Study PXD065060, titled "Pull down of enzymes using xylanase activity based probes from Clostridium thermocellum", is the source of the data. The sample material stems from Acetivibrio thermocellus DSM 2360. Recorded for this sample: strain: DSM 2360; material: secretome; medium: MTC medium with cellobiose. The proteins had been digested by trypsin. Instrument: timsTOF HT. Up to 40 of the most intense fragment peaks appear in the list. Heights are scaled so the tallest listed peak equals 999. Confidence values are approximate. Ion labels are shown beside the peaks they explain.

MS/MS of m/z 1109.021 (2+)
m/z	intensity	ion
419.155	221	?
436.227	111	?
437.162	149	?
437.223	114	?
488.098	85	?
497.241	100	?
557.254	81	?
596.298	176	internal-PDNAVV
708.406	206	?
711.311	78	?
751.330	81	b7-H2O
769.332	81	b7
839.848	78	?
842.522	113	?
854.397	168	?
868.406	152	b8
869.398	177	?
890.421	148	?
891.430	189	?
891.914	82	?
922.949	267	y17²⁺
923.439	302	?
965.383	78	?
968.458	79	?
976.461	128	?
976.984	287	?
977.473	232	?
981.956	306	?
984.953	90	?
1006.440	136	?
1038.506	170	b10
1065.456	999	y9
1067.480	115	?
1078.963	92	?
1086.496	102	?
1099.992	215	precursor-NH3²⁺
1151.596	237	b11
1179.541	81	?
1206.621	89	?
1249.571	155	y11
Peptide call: EEIPDNAVVAIPNDGTNEYR at M+1
Certainty: 0.60
Observed mass: 2216.027 Da (M+1 peak)